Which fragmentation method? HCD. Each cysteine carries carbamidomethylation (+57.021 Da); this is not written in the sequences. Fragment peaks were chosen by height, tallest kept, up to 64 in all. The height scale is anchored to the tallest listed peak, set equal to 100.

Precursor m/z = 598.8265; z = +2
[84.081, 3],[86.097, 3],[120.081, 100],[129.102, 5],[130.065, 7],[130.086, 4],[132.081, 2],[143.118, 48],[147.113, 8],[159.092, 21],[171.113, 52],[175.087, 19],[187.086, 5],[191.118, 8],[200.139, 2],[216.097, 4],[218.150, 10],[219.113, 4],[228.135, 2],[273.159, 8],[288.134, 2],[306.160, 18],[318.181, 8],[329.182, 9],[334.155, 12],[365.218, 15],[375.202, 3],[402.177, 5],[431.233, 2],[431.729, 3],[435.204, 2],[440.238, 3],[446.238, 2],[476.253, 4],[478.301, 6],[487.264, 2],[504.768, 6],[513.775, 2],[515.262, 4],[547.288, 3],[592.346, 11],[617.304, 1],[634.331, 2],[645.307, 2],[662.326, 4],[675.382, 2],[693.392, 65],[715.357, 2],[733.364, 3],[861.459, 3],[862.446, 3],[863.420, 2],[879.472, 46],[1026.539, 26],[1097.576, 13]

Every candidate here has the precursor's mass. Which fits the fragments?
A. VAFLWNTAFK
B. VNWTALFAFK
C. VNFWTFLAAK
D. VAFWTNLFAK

Result: D, VAFWTNLFAK. Matching the b and y ions to the spectrum gives 9 for A, 3 for B, 3 for C and 13 for D.

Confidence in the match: 0.99
What each peak is: 147.113 (y1), 218.150 (y2), 365.218 (y3), 478.301 (y4), 592.346 (y5), 693.392 (y6), 879.472 (y7), 440.238 (y7²⁺), 1026.539 (y8), 513.775 (y8²⁺), 1097.576 (y9), 171.113 (b2), 318.181 (b3), 129.102 (y1-H2O), 130.086 (y1-NH3), 200.139 (y2-H2O), 675.382 (y6-H2O), 861.459 (y7-H2O), 862.446 (y7-NH3), 431.233 (y7-H2O²⁺), 431.729 (y7-NH3²⁺), 504.768 (y8-H2O²⁺), 143.118 (a2), 191.118 (AF-CO internal), 216.097 (TN internal), 219.113 (AF internal), 228.135 (NL internal), 288.134 (WT internal), 306.160 (FW-CO internal), 329.182 (TNL internal), 334.155 (FW internal), 375.202 (NLF internal), 402.177 (WTN internal), 435.204 (FWT internal), 446.238 (NLFA internal), 476.253 (TNLF internal), 515.262 (WTNL internal), 84.081 (imm. K-NH3), 86.097 (imm. L/I), 120.081 (imm. F), 159.092 (imm. W)